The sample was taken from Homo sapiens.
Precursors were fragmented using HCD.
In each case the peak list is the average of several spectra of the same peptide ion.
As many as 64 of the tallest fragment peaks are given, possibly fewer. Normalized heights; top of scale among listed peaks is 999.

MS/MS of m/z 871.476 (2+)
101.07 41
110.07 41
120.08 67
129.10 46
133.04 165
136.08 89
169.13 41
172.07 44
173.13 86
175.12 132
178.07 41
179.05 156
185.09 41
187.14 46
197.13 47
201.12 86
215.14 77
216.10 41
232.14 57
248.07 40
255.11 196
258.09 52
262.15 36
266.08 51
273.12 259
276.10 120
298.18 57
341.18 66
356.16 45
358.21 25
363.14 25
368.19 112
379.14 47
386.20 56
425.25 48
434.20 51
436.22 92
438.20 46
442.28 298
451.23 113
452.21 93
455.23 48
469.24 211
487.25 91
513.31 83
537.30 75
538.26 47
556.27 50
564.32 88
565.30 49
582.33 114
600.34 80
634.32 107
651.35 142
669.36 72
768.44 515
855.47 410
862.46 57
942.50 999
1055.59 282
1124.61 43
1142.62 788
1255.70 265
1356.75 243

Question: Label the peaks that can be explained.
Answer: y(1) = 175.12 | y(2) = 232.14 | y(4) = 442.28 | y(5) = 513.31 | y(8) = 768.44 | y(9) = 855.47 | y(10) = 942.50 | y(11) = 1055.59 | y(13) = 1255.70 | y(14) = 1356.75 | b(2) = 172.07 | b(3) = 273.12 | b(4) = 386.20 | b(5) = 487.25 | y(4)-NH3 = 425.25 | b(3)-H2O = 255.11 | b(4)-H2O = 368.19 | b(5)-H2O = 469.24 | b(6)-H2O = 582.33 | b(7)-H2O = 669.36 | a(4) = 358.21 | IS-CO internal = 173.13 | SP internal = 185.09 | TL-CO internal = 187.14 | TL-H2O internal = 197.13 | IS internal = 201.12 | TL internal = 215.14 | NT internal = 216.10 | PASAPI internal = 537.30

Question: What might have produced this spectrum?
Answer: GNTLTISISSPASAPIGR (0.99)

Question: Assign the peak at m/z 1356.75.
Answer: The peak at m/z 1356.75 belongs to y(14), i.e. the last 14 residues (TISISSPASAPIGR), charge 1+.

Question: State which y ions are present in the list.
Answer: y1, y2, y4, y5, y8, y9, y10, y11, y13 and y14.

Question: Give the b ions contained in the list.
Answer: b2, b3, b4 and b5.

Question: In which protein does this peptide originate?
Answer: Protein-glutamine gamma-glutamyltransferase E (TGM3, Q08188), residues 93 to 110.